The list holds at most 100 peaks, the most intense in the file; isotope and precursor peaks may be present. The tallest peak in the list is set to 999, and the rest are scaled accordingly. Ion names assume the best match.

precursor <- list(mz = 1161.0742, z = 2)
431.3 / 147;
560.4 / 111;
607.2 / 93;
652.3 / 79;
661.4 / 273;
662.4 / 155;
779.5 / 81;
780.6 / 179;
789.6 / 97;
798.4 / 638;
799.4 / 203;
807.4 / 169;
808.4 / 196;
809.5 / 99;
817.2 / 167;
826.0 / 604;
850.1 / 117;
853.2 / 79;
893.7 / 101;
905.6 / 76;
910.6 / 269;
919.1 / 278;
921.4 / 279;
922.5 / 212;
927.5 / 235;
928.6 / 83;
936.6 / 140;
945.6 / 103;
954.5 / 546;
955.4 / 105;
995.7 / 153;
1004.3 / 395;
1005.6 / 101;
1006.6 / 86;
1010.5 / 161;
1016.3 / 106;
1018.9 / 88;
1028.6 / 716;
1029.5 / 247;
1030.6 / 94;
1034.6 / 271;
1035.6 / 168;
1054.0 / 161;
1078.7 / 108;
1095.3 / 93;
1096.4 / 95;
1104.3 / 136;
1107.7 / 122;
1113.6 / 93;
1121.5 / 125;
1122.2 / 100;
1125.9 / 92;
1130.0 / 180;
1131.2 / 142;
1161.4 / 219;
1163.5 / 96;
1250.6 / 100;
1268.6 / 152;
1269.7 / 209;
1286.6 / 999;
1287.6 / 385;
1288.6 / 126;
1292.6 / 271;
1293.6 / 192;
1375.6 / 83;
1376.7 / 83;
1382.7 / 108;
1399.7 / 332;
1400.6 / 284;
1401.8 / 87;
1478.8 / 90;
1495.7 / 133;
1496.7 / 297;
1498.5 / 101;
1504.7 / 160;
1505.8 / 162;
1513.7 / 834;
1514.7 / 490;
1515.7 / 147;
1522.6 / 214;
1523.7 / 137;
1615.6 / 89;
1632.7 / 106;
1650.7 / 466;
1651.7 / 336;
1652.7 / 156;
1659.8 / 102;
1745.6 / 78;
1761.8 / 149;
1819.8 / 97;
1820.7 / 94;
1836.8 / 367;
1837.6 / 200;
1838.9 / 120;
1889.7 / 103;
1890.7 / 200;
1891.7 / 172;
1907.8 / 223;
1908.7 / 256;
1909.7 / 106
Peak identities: 431.3: y(3) | 560.4: y(4) | 661.4: y(5) | 798.4: y(6) | 927.5: y(7) | 1028.6: y(8) | 1286.6: y(10) | 1399.7: y(11) | 1513.7: y(12) | 1650.7: y(13) | 826.0: y(13)^2 | 1836.8: y(15) | 919.1: y(15)^2 | 1907.8: y(16) | 954.5: y(16)^2 | 1004.3: y(17)^2 | 807.4: b(8) | 921.4: b(9) | 1034.6: b(10) | 1163.5: b(11) | 1292.6: b(12) | 1522.6: b(14) | 1659.8: b(15) | 1010.5: y(8)-18 | 1268.6: y(10)-18 | 1382.7: y(11)-17 | 1495.7: y(12)-18 | 1496.7: y(12)-17 | 1761.8: y(14)-18 | 1819.8: y(15)-17 | 652.3: b(7)-18 | 1375.6: b(13)-18 | 1376.7: b(13)-17 | 1504.7: b(14)-18 | 1505.8: b(14)-17 | 779.5: a(8) | 945.6: b(17)^2 or y(16)-18^2 | 662.4: y(5)+i | 799.4: y(6)+i | 922.5: b(9)+i | 928.6: y(7)+i | 1029.5: y(8)+i | 1035.6: b(10)+i | 1287.6: y(10)+i | 1293.6: b(12)+i | 1400.6: y(11)+i | 1514.7: y(12)+i | 1523.7: b(14)+i | 1651.7: y(13)+i | 1820.7: y(15)-17+i | 1837.6: y(15)+i | 1908.7: y(16)+i
Best candidate: ITVVAGEHNIEETEHTEQKR picked at isotope +1
Confidence: 0.90
Intensity explained: 70%
From protein: Coagulation factor IX (F9, P00740)
Residues: 275-294
Organism: Homo sapiens

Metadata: The origin of the sample is Homo sapiens. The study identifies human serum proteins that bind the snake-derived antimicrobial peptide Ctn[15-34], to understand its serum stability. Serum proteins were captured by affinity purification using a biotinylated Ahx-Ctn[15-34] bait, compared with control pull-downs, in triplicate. Cleaved with trypsin. Acquisition details: instrument LTQ Orbitrap Velos, fragmentation CID. Expect fragment mass errors of up to 0.5 m/z.